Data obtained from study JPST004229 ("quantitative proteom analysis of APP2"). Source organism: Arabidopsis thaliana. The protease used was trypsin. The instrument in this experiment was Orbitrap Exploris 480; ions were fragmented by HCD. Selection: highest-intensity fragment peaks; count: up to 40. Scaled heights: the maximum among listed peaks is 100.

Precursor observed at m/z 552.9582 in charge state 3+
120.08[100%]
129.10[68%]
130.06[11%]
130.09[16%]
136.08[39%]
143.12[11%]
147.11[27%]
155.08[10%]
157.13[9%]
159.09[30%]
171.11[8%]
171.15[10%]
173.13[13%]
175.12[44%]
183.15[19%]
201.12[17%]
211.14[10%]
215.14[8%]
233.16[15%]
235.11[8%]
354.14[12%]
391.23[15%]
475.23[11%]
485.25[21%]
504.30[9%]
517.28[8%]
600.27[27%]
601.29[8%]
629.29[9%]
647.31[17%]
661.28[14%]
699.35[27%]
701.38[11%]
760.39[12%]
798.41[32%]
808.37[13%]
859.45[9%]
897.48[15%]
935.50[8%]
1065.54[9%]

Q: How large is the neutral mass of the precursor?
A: Result 1655.853 Da; calc: (m/z − 1.00728) × 3.

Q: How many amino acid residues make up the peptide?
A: 14 amino acid residues.

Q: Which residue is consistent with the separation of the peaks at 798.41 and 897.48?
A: The distance between the peaks is 99.07, which fits the residue mass of valine (V), 99.07.

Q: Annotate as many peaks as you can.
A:
| m/z | ion |
|---|---|
| 175.12 | y1 +R |
| 485.25 | y3 +FY |
| 600.27 | y4 +D |
| 699.35 | y5 +V |
| 798.41 | y6 +V |
| 897.48 | y7 +V |
| 647.31 | b6 |
| 760.39 | b7 +L |
| 859.45 | b8 +V |
| 629.29 | b6-H2O |
| 173.13 | internal SL-CO |
| 201.12 | internal SL |
| 120.08 | Imm-F |
| 136.08 | Imm-Y |

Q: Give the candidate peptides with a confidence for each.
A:
1) SKETNSLVVVDFYR | 0.98